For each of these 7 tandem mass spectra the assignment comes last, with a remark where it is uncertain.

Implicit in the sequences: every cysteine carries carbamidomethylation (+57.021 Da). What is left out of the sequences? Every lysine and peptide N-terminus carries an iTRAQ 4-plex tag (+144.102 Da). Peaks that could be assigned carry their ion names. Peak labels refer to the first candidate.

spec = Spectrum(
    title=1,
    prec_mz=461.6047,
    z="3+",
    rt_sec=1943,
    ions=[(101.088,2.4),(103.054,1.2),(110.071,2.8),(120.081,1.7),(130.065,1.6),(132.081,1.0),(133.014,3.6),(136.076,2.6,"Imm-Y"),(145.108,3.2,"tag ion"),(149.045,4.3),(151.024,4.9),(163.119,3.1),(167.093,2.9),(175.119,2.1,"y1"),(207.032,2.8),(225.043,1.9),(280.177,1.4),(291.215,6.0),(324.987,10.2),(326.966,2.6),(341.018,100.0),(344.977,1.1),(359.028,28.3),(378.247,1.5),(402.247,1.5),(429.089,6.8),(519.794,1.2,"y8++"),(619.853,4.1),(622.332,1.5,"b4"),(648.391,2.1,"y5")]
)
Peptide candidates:
  SLYNLGGSKR, probability 0.90
Formula: C55[13C]6H103N17[15N]2O17; Matched intensity: 6%; Neutral mass: 1381.792 Da

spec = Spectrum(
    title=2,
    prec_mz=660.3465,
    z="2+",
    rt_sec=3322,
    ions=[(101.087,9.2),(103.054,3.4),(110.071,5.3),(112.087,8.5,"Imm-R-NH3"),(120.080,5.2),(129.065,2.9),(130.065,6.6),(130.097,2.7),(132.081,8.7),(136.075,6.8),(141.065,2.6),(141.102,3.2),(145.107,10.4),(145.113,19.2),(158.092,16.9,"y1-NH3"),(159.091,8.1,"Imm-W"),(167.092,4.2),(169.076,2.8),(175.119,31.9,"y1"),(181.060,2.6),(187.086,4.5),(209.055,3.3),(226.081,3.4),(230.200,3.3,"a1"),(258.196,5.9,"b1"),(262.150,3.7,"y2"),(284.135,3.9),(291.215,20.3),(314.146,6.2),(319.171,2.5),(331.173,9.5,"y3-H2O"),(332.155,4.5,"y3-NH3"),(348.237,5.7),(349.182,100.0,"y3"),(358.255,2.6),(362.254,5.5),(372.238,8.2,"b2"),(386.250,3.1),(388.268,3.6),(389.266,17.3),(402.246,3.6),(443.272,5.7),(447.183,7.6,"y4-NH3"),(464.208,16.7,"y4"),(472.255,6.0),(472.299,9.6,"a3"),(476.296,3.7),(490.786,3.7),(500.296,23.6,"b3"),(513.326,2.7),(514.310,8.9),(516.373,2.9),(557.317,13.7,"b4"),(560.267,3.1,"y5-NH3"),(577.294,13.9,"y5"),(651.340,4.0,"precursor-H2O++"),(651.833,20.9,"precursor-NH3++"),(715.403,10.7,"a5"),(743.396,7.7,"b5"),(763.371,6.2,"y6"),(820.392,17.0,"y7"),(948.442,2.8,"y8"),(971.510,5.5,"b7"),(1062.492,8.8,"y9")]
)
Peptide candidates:
  INQGWLDSSR, probability 0.99
Formula: C54[13C]3H90N17[15N]O18; Matched intensity: 63%; Neutral mass: 1318.678 Da

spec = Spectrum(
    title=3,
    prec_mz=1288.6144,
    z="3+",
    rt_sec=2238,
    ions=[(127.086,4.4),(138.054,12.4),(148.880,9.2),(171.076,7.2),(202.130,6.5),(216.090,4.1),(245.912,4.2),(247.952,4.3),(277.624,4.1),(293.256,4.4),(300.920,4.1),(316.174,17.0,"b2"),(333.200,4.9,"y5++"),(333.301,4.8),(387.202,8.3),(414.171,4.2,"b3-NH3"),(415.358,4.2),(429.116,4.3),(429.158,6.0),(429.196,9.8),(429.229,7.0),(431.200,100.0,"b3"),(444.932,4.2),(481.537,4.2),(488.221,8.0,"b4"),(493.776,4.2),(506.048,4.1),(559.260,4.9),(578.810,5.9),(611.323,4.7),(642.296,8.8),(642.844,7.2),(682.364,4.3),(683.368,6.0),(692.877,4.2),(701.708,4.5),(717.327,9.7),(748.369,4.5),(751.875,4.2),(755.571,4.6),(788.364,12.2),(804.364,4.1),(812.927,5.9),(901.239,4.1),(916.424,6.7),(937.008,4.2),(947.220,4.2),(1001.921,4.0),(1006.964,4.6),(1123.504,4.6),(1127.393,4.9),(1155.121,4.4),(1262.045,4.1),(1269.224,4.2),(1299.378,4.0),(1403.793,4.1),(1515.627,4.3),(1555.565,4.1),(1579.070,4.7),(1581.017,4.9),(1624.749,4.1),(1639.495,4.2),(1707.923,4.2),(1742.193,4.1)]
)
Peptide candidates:
  NGDGSLLYSVVNTAEPDADEEETHPVDLSSLSSK, probability 0.60
Neutral mass: 3862.821 Da

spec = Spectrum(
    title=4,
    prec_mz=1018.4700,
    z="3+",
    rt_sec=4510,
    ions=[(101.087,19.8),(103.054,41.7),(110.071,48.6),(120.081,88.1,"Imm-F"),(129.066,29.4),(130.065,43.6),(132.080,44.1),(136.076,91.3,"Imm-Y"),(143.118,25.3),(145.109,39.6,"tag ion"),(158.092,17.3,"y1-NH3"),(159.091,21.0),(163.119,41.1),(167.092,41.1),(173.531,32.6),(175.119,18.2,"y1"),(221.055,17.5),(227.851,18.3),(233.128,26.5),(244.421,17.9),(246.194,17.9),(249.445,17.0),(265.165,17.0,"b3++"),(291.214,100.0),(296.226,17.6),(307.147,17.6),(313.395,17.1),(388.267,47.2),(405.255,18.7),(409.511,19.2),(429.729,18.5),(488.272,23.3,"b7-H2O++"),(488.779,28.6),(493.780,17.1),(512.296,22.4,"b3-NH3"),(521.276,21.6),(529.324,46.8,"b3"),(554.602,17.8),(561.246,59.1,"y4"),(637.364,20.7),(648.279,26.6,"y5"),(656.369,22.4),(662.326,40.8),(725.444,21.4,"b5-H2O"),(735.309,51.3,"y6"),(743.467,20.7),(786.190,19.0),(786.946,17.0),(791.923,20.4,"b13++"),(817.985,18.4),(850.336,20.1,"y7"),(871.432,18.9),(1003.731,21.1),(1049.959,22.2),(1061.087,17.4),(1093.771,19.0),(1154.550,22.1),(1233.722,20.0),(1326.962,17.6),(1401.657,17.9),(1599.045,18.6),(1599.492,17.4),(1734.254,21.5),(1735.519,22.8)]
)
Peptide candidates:
  RLDLTYSFLGSQGIGQCYDSSPCER, probability 0.90
Formula: C127[13C]3H201N36[15N]O44S2; Matched intensity: 31%; Neutral mass: 3052.388 Da

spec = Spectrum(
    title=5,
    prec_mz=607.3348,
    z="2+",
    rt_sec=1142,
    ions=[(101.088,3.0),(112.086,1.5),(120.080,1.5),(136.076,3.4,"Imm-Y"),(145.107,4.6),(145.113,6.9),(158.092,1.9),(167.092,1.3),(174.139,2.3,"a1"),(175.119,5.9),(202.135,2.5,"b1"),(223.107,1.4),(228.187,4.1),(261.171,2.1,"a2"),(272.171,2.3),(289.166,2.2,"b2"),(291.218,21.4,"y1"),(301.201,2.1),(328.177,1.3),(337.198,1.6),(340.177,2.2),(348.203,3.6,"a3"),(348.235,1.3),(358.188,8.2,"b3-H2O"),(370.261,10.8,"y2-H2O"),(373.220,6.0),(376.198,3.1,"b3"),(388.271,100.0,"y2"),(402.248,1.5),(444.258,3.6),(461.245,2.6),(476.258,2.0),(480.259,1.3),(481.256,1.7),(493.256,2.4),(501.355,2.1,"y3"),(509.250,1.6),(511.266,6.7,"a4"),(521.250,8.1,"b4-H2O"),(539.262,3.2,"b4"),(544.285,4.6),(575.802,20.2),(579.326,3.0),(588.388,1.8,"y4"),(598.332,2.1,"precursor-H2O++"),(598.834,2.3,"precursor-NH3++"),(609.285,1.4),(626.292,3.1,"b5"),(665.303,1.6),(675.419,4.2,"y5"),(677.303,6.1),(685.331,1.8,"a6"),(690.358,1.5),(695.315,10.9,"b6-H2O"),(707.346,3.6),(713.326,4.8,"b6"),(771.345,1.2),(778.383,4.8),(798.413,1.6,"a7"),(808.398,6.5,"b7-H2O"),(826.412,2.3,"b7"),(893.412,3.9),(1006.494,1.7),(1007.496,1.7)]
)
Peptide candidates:
  GSSYSSIPK, probability 0.99
Formula: C48[13C]6H88N12[15N]2O17; Matched intensity: 65%; Neutral mass: 1212.655 Da

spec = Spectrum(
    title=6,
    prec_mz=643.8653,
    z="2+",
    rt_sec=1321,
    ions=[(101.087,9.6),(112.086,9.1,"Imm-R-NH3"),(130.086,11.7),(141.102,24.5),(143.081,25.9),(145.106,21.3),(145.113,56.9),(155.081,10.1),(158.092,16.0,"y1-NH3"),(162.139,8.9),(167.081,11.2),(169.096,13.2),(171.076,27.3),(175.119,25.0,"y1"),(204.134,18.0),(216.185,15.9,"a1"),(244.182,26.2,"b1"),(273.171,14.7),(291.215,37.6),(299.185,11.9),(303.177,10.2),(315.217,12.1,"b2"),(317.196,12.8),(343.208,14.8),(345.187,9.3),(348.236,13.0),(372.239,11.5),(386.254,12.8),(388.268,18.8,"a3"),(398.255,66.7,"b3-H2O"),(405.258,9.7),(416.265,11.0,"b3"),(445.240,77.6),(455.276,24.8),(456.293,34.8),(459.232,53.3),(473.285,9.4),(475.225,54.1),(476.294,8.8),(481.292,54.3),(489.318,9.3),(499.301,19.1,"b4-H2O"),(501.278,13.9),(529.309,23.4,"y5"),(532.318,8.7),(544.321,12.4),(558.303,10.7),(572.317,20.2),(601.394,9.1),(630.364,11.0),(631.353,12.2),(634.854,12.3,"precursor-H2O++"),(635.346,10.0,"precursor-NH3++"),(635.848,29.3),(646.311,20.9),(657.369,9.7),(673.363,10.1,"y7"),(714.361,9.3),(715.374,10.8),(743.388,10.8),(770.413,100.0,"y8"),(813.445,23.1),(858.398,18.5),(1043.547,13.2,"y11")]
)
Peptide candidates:
  VATTPGSPSLGR, probability 0.99
Formula: C52[13C]3H95N16[15N]O18; Matched intensity: 29%; Neutral mass: 1285.716 Da

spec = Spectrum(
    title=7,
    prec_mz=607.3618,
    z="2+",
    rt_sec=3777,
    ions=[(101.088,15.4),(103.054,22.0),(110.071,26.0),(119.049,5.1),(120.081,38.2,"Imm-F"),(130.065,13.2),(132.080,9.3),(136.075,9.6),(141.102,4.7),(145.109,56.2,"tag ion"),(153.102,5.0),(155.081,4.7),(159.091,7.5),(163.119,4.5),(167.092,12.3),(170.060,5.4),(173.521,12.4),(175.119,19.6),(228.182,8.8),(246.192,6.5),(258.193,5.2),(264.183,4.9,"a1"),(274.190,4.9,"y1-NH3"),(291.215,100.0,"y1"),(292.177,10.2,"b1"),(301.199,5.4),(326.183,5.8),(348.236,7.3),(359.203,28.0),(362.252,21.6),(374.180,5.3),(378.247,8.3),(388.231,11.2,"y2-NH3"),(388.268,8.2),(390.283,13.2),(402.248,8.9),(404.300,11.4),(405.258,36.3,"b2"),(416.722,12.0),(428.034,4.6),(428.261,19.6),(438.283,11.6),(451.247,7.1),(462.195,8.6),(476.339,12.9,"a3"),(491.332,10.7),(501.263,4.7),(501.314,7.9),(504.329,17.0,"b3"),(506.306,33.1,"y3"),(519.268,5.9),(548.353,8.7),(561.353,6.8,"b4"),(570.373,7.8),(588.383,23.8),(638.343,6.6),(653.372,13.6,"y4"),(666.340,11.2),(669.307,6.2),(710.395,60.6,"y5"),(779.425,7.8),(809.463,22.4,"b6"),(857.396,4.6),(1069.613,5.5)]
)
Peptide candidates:
  FLVGFTNK, probability 0.99
Formula: C53[13C]6H92N12[15N]2O13; Matched intensity: 46%; Neutral mass: 1212.709 Da

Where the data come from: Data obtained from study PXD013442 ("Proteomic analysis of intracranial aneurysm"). The sample was prepared from Homo sapiens. Sample conditions: material: brain vessel tissue; groups in itraq mix: control and three intracranial aneurysm subgroups (pooled). Protease for the digest: trypsin. Fragmentation by HCD; spectra measured on LTQ Orbitrap.